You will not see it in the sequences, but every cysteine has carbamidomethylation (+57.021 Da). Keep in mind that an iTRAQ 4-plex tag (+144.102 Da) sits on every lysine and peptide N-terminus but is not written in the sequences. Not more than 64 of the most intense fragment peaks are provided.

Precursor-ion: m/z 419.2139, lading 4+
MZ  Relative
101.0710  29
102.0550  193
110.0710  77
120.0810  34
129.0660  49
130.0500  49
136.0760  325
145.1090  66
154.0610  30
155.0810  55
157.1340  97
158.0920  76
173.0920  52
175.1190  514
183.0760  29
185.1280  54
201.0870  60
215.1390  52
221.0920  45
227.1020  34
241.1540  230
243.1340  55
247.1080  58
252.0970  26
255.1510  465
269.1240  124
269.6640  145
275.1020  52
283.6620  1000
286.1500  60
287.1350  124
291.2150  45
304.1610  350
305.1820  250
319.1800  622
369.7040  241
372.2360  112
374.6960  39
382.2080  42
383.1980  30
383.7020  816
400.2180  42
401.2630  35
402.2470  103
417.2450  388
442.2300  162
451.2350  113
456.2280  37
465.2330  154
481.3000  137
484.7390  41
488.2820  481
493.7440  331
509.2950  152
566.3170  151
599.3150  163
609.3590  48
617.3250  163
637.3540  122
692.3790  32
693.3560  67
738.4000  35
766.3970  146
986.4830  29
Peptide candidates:
1. IGGHGAEYGAEALER, 0.99
Mods: only the fixed ones
Calculated mass: 1672.8291 Da
Intensity explained: 80%
Backbone bonds with an ion: 12 of 14
Precursor neutral mass: 1672.826 Da
Residues the ladder does not order: I1-G3
Matched peaks: [(175.1190, "y1"), (304.1610, "y2"), (417.2450, "y3"), (488.2820, "y4"), (617.3250, "y5"), (372.2360, "b3"), (509.2950, "b4"), (255.1510, "b4++"), (566.3170, "b5"), (283.6620, "b5++"), (637.3540, "b6"), (319.1800, "b6++"), (766.3970, "b7"), (383.7020, "b7++"), (465.2330, "b8++"), (986.4830, "b9"), (493.7440, "b9++"), (158.0920, "y1-NH3"), (286.1500, "y2-H2O"), (287.1350, "y2-NH3"), (400.2180, "y3-NH3"), (599.3150, "y5-H2O"), (374.6960, "b7-H2O++"), (456.2280, "b8-H2O++"), (484.7390, "b9-H2O++"), (481.3000, "a4"), (609.3590, "a6"), (738.4000, "a7"), (101.0710, "int. GA-CO"), (129.0660, "int. GA"), (157.1340, "int. AL-CO"), (173.0920, "int. AE-CO"), (183.0760, "int. AE-H2O"), (185.1280, "int. AL"), (201.0870, "int. AE"), (215.1390, "int. LE-CO"), (221.0920, "int. YG"), (243.1340, "int. LE"), (102.0550, "immonium E"), (110.0710, "immonium H"), (136.0760, "immonium Y"), (145.1090, "tag ion")]

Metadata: Source organism: Mus musculus. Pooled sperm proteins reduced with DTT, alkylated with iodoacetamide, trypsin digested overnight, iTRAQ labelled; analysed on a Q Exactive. Protease used: trypsin. Analysis was carried out on Q Exactive.